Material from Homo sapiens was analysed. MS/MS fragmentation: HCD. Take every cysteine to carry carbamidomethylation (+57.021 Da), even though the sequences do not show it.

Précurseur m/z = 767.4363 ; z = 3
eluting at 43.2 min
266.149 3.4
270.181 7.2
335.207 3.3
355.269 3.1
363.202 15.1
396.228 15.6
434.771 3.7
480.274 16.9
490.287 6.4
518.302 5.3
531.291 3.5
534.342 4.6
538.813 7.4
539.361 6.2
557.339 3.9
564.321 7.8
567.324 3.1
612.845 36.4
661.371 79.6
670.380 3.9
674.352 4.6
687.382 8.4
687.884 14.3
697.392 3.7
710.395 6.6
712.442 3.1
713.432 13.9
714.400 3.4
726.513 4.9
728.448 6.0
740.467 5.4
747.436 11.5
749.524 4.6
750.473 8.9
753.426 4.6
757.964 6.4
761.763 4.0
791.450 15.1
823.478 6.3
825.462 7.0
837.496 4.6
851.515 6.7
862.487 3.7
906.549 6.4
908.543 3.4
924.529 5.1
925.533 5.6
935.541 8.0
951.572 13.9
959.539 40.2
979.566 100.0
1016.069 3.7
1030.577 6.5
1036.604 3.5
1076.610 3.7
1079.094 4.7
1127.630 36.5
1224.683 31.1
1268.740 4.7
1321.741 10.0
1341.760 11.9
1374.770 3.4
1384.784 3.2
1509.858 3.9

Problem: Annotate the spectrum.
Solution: 557.339: y5, 791.450: y7, 396.228: y7^2, 862.487: y8, 959.539: y9, 480.274: y9^2, 1030.577: y10, 1127.630: y11, 564.321: y11^2, 1224.683: y12, 612.845: y12^2, 1321.741: y13, 661.371: y13^2, 1016.069: y19^2, 270.181: b2, 539.361: b4, 851.515: b7, 979.566: b8, 490.287: b8^2, 1076.610: b9, 538.813: b9^2, 1341.760: b12, 1509.858: b14, 355.269: a3, 951.572: a8, 761.763: p-17^3, 266.149: internal PPA, 363.202: internal PPPA, 531.291: internal PPPAPA

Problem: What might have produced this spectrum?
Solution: (carb)-IILRPNTQPPPAPAPHATLPR
Match confidence: 99%
Close rivals: none found

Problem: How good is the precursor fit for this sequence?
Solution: Error -1.8 ppm vs. calculated m/z 767.4377.

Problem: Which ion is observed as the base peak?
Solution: The ion b8 accounts for m/z 979.566: the first 8 residues (IILRPNTQ), charge 1+.